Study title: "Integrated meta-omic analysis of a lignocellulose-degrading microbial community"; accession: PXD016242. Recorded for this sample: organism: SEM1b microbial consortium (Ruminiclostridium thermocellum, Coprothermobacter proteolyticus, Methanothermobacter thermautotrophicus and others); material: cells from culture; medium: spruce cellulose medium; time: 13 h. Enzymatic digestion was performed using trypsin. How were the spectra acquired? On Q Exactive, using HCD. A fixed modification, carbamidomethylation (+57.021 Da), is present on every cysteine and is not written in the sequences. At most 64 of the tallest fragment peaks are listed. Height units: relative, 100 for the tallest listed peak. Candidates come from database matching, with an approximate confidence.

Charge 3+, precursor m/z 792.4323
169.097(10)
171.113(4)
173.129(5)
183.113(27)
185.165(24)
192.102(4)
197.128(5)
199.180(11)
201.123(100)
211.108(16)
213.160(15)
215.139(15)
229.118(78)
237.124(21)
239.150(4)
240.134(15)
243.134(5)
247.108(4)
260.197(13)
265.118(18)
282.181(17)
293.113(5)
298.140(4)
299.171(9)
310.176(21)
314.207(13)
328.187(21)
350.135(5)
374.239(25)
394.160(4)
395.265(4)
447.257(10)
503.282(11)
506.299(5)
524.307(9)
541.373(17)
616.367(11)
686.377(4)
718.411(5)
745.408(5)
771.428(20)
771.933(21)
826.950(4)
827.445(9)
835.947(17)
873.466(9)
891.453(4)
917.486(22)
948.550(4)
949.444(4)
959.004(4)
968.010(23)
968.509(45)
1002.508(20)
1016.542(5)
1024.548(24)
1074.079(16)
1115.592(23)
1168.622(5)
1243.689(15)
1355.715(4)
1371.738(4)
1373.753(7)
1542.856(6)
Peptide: EVVLTYEGLQKLEQELENLK
Probability correct: 99%
Close rivals: none in contention
Chemical formula: C106H175N25O36; Calculated monoisotopic mass: 2374.2632 Da; Precursor error: +5.0 ppm; Explained intensity: 81%; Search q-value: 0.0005; Stretches of unproven order: E1-V2, L19-K20
Peaks accounted for: 171.11 -> GL internal, 185.17 -> VL-CO internal, 197.13 -> LT-H2O internal, 201.12 -> a2, 211.11 -> b2-H2O, 213.16 -> VL internal, 215.14 -> LT internal, 229.12 -> b2, 237.12 -> TY-CO internal, 243.13 -> LE internal, 247.11 -> TY-H2O internal, 260.20 -> y2, 265.12 -> TY internal, 293.11 -> YE internal, 299.17 -> GLQ internal, 310.18 -> b3-H2O, 314.21 -> VLT internal, 328.19 -> b3, 350.14 -> YEG internal, 374.24 -> y3, 394.16 -> TYE internal, 503.28 -> y4, 524.31 -> b5-H2O, 616.37 -> y5, 686.38 -> y11^2, 745.41 -> y6, 771.43 -> y13^2, 771.93 -> y13^2 iso1, 826.95 -> y14-H2O^2, 827.45 -> y14-NH3^2, 835.95 -> y14^2, 873.47 -> y7, 891.45 -> b8, 917.49 -> y15^2, 959.00 -> y16-H2O^2, 968.01 -> y16^2, 968.51 -> y16^2 iso1, 1002.51 -> y8, 1024.55 -> y17^2, 1074.08 -> y18^2, 1115.59 -> y9, 1243.69 -> y10, 1371.74 -> y11